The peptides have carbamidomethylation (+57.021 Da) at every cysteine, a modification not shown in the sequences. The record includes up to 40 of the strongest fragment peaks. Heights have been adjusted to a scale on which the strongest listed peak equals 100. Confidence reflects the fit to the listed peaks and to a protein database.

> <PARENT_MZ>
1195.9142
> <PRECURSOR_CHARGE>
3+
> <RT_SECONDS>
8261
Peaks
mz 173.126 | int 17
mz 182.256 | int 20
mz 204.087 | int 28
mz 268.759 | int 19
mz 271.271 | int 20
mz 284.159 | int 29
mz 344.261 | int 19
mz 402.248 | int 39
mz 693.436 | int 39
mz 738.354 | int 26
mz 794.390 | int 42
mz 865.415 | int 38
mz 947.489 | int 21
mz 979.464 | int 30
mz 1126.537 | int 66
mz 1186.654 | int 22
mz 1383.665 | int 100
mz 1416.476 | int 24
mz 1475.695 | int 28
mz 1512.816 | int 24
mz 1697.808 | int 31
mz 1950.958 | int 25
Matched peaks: y3 402.248 | y6 794.390 | y7 865.415 | y8 979.464 | y9 1126.537 | y12 1383.665 | y14 1697.808 | a2 173.126
Likeliest peptide: VTVSGSPTEKETEEITSLWQGSLFNANYDVQR - 0.60

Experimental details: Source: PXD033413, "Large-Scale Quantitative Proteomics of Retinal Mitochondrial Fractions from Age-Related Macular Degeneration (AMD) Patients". Species of origin: Homo sapiens. Experimental condition: material: retinal pigment epithelium, organelle-enriched fraction; clinical group: no AMD (Minnesota Grading System stage 1). The protease here was trypsin. The measurements were made on Orbitrap Fusion Lumos.